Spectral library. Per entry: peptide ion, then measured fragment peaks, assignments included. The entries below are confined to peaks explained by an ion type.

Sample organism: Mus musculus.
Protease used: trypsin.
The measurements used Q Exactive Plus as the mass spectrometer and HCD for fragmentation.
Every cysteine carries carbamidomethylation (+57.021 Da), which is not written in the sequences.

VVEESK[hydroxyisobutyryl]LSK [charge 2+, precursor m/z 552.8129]
moz:171.150, I:100, ion:a2; moz:906.483, I:72, ion:y7; moz:199.145, I:30, ion:b2; moz:777.439, I:20, ion:y6; moz:888.477, I:20, ion:y7-H2O; moz:347.229, I:17, ion:y3;
moz:234.146, I:17, ion:y2; moz:1005.548, I:17, ion:y8; moz:129.103, I:17, ion:y1-H2O; moz:648.399, I:15, ion:y5; moz:147.113, I:14, ion:y1; moz:760.416, I:11, ion:y6-NH3;
moz:201.124, I:10, ion:internal LS; moz:130.086, I:9, ion:y1-NH3; moz:413.207, I:8, ion:internal ESK[hydroxyisobutyryl]-H2O; moz:229.120, I:7, ion:internal VE; moz:302.175, I:7, ion:internal SK[hydroxyisobutyryl]; moz:444.735, I:7, ion:y7-H2O++;
moz:560.260, I:7, ion:internal EESK[hydroxyisobutyryl]; moz:759.433, I:7, ion:y6-H2O; moz:561.364, I:5, ion:y4; moz:284.164, I:5, ion:internal SK[hydroxyisobutyryl]-H2O; moz:173.129, I:5, ion:internal LS-CO; moz:431.218, I:5, ion:internal ESK[hydroxyisobutyryl];
moz:102.055, I:4, ion:imm. E; moz:216.136, I:4, ion:y2-H2O; moz:415.260, I:4, ion:internal SK[hydroxyisobutyryl]L
Confidence: highly likely

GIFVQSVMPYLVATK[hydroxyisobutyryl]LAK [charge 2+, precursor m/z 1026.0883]
moz:120.081, I:100, ion:imm. F; moz:318.181, I:60, ion:b3; moz:374.208, I:32, ion:internal PYL; moz:1189.715, I:26, ion:y10; moz:171.113, I:23, ion:b2; moz:717.456, I:16, ion:y6;
moz:544.316, I:16, ion:internal PYLVA; moz:1320.764, I:14, ion:y11; moz:297.157, I:13, ion:internal VQS-H2O; moz:143.118, I:13, ion:a2; moz:486.294, I:13, ion:internal VATK[hydroxyisobutyryl]; moz:816.519, I:11, ion:y7;
moz:646.415, I:11, ion:y5; moz:315.167, I:10, ion:internal VQS; moz:545.366, I:10, ion:y4; moz:473.275, I:10, ion:internal PYLV; moz:417.252, I:9, ion:b4; moz:331.234, I:9, ion:y3;
moz:429.273, I:9, ion:internal TK[hydroxyisobutyryl]L; moz:218.151, I:9, ion:y2; moz:929.606, I:8, ion:y8
Confidence: highly likely